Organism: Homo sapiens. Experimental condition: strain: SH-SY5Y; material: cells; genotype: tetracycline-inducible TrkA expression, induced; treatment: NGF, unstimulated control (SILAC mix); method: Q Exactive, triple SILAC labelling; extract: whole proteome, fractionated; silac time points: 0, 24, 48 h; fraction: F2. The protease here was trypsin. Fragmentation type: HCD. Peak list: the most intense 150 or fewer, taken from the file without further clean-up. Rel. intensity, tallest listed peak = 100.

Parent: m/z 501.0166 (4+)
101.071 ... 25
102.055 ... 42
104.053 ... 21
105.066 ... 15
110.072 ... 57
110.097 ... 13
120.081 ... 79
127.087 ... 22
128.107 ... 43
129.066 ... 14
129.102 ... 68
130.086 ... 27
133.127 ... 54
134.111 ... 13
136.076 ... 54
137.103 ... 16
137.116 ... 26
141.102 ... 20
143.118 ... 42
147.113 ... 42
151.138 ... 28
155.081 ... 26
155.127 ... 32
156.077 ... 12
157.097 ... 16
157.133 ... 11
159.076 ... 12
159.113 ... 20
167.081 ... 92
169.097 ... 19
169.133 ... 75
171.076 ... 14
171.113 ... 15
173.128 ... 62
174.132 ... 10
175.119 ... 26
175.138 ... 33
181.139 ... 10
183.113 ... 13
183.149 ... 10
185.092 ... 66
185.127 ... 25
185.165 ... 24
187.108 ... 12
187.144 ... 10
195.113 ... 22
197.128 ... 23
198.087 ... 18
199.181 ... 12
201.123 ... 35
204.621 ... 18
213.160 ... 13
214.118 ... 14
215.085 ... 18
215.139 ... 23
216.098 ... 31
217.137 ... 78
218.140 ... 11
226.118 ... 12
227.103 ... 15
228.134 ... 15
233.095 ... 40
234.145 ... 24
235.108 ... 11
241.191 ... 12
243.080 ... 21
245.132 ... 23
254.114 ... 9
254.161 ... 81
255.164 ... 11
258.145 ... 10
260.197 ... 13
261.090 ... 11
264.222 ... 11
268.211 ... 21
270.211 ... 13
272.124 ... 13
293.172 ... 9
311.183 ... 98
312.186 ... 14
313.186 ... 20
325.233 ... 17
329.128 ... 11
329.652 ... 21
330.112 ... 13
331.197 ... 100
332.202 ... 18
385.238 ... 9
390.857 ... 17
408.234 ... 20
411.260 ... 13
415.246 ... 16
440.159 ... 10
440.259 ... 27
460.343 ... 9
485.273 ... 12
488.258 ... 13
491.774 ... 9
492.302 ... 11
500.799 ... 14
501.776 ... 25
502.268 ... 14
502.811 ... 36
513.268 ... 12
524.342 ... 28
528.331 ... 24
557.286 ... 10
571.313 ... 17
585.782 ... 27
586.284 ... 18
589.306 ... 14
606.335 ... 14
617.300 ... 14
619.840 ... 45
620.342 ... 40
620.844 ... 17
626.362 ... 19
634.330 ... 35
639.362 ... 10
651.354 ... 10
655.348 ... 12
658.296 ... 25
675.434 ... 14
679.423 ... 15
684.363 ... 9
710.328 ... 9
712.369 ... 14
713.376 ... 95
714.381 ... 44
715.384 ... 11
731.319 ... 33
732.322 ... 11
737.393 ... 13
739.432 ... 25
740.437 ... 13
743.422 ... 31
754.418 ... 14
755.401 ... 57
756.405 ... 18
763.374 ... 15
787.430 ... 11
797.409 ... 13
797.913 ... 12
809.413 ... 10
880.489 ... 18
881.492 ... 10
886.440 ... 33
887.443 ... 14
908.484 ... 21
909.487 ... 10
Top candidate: RPGPPEEPPRELESVPSK [99%]
Chemical formula: C87H141N25O29; Calculated mass: 2000.0327 Da; Error: +2.3 ppm; Matched intensity: 24%; Backbone bonds with an ion: 9 of 17; Source protein: Microtubule cross-linking factor 3 (MTCL3, Q5TF21); Residues: 139-156; Taxon: Homo sapiens; Order taken from the database: R1-P2, P5-E6, P9-V15
Assigned peaks: 102.055 = immonium E; 129.102 = y1-H2O; 130.086 = y1-NH3; 147.113 = y1; 157.097 = y3-H2O(2+); 204.621 = b4(2+); 234.145 = y2; 254.161 = b2; 255.164 = b2+i; 293.172 = b3-H2O; 311.183 = b3; 312.186 = b3+i; 313.186 = y3-H2O; 331.197 = y3; 332.202 = y3+i; 408.234 = b4; 488.258 = b5-NH3; 571.313 = y10(2+); 606.335 = a6; 617.300 = b6-NH3; 619.840 = y11(2+); 620.342 = y11(2+)+i; 620.844 = y11(2+)+2i; 634.330 = b6; 684.363 = y12(2+); 763.374 = b7; 797.409 = y14(2+); 797.913 = y14(2+)+i